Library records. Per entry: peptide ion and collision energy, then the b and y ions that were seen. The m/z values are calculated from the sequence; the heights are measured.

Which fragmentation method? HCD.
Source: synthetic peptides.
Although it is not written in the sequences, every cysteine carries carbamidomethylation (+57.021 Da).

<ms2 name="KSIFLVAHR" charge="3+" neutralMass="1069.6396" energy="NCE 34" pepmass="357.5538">
<mz_values>156.593 175.119 192.111 216.134 241.645 298.187 312.178 329.218 371.722 383.215 428.264 476.287 482.283 589.371 595.367 742.436</mz_values>
<intensity_values>90 640 90 30 70 20 250 100 40 1000 20 190 480 110 120 100</intensity_values>
<assignment>"y2²⁺" "y1" "y3²⁺" "b2" "y4²⁺" "y5²⁺" "y2" "b3" "y6²⁺" "y3" "y7²⁺" "b4" "y4" "b5" "y5" "y6"</assignment>
</ms2>

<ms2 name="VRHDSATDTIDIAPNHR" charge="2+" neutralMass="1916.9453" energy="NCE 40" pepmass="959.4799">
<mz_values>175.119 256.177 312.178 393.236 426.221 441.707 492.231 508.263 523.274 594.311 595.295 606.286 662.828 666.332 707.395 767.379 822.422 831.895 882.406 909.946 935.506 983.454 1036.553 1096.538 1151.580 1211.565 1252.628 1323.665 1324.649 1395.686 1410.697 1525.724 1606.782 1662.783</mz_values>
<intensity_values>730 240 190 80 30 30 80 610 380 230 60 130 20 20 1000 50 120 40 560 20 70 40 370 30 70 590 80 80 80 80 180 100 20 50</intensity_values>
<assignment>"y1" "b2" "y2" "b3" "y3" "b8²⁺" "b9²⁺" "b4" "y4" "y5" "b5" "b11²⁺" "b12²⁺" "b6" "y6" "b7" "y7" "y15²⁺" "b8" "y16²⁺" "y8" "b9" "y9" "b10" "y10" "b11" "y11" "y12" "b12" "b13" "y13" "y14" "b15" "y15"</assignment>
</ms2>

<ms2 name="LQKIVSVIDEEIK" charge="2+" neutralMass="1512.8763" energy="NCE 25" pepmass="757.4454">
<mz_values>147.113 242.150 260.197 370.245 389.239 483.329 518.282 582.397 633.309 636.874 669.429 700.903 746.393 768.498 845.461 881.582 932.494 996.609 1031.562 1125.651 1144.646 1254.694 1272.741 1367.778</mz_values>
<intensity_values>80 630 130 260 30 590 150 320 70 870 40 80 180 90 130 30 620 50 1000 30 650 100 470 50</intensity_values>
<assignment>"y1" "b2" "y2" "b3" "y3" "b4" "y4" "b5" "y5" "y11²⁺" "b6" "y12²⁺" "y6" "b7" "y7" "b8" "y8" "b9" "y9" "b10" "y10" "b11" "y11" "b12"</assignment>
</ms2>

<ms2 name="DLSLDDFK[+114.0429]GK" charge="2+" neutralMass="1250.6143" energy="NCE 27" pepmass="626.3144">
<mz_values>147.113 204.134 229.118 316.150 429.234 446.272 468.743 512.259 544.261 568.801 593.341 708.367 823.394 936.479 1023.511 1048.495</mz_values>
<intensity_values>40 160 450 350 40 90 70 310 40 30 100 220 930 500 1000 50</intensity_values>
<assignment>"y1" "y2" "b2" "b3" "b4" "y3" "y7²⁺" "y8²⁺" "b5" "y9²⁺" "y4" "y5" "y6" "y7" "y8" "b8"</assignment>
</ms2>

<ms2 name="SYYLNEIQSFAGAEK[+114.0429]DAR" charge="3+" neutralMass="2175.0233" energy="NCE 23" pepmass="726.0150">
<mz_values>175.119 246.156 251.103 361.183 402.204 414.166 430.715 466.233 527.250 539.767 583.283 603.321 641.293 647.313 703.855 732.363 768.376 770.336 803.401 825.398 860.422 881.940 883.420 908.431 931.459 963.471 965.945 1165.560 1293.618</mz_values>
<intensity_values>30 90 430 40 30 450 100 80 120 50 120 40 30 180 340 110 220 60 100 990 340 750 30 190 210 1000 30 160 90</intensity_values>
<assignment>"y1" "y2" "b2" "y3" "y6²⁺" "b3" "y7²⁺" "y8²⁺" "b4" "y9²⁺" "y10²⁺" "y4" "b5" "y11²⁺" "y12²⁺" "y5" "y13²⁺" "b6" "y6" "y14²⁺" "y7" "y15²⁺" "b7" "b15²⁺" "y8" "y16²⁺" "b16²⁺" "y10" "y11"</assignment>
</ms2>

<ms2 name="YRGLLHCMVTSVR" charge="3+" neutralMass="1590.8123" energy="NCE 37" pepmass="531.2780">
<mz_values>175.119 274.187 320.172 361.219 370.714 377.193 426.707 450.729 462.267 490.277 495.236 516.249 551.778 561.336 565.784 603.361 692.376 740.420 852.407 900.451 989.466</mz_values>
<intensity_values>350 70 50 90 330 40 20 350 570 260 70 80 30 620 40 1000 630 410 660 10 40</intensity_values>
<assignment>"y1" "y2" "b2" "y3" "b6²⁺" "b3" "y7²⁺" "b7²⁺" "y4" "b4" "y8²⁺" "b8²⁺" "y9²⁺" "y5" "b9²⁺" "b5" "y6" "b6" "y7" "b7" "y8"</assignment>
</ms2>

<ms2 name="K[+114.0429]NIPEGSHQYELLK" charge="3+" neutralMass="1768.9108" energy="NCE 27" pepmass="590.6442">
<mz_values>147.113 260.197 357.188 373.281 465.756 470.272 489.244 502.324 509.272 537.783 602.304 634.805 650.830 665.387 696.367 699.326 707.372 755.868 764.394 793.445 812.410 840.421 930.504 1074.558 1203.600 1300.653</mz_values>
<intensity_values>110 50 60 30 60 180 20 10 20 110 30 10 1000 50 30 100 280 130 90 80 50 30 20 30 10 60</intensity_values>
<assignment>"y1" "y2" "b2" "y3" "y7²⁺" "b3" "b8²⁺" "y4" "y8²⁺" "y9²⁺" "y10²⁺" "b10²⁺" "y11²⁺" "y5" "b5" "b11²⁺" "y12²⁺" "b12²⁺" "y13²⁺" "y6" "b13²⁺" "b7" "y7" "y9" "y10" "y11"</assignment>
</ms2>

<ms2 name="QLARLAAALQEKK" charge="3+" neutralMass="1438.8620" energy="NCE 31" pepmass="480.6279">
<mz_values>147.113 242.150 266.658 275.208 323.200 327.208 358.719 362.727 394.237 398.245 404.250 429.756 469.288 532.309 564.348 599.867 645.393 647.385 656.409 716.430 724.446 787.467 795.484 858.504 908.568 1165.669</mz_values>
<intensity_values>1000 217 50 417 200 67 200 67 133 83 183 33 217 433 67 833 417 117 317 317 83 283 150 50 50 33</intensity_values>
<assignment>"y1" "b2" "y4²⁺" "y2" "y5²⁺" "b6²⁺" "y6²⁺" "b7²⁺" "y7²⁺" "b8²⁺" "y3" "y8²⁺" "b4" "y4" "y10²⁺" "y11²⁺" "y5" "b12²⁺" "y12²⁺" "y6" "b7" "y7" "b8" "y8" "b9" "b11"</assignment>
</ms2>

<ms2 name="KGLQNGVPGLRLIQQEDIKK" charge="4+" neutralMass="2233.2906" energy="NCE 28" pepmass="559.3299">
<mz_values>147.113 271.158 275.208 299.669 349.203 388.292 427.266 503.319 513.307 541.309 598.331 632.361 673.917 697.399 720.930 737.946 769.457 801.976</mz_values>
<intensity_values>20 40 20 170 20 30 20 20 340 20 390 40 20 140 30 20 1000 10</intensity_values>
<assignment>"y1" "b5²⁺" "y2" "b6²⁺" "b7²⁺" "y3" "b4" "y4" "y13³⁺" "b5" "b6" "y5" "b13²⁺" "b7" "y12²⁺" "b14²⁺" "y13²⁺" "b15²⁺"</assignment>
</ms2>

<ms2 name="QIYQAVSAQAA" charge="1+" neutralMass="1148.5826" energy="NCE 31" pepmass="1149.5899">
<mz_values>242.150 405.213 533.272 604.309 703.377 989.505</mz_values>
<intensity_values>355 726 419 1000 452 113</intensity_values>
<assignment>"b2" "b3" "b4" "b5" "b6" "b9"</assignment>
</ms2>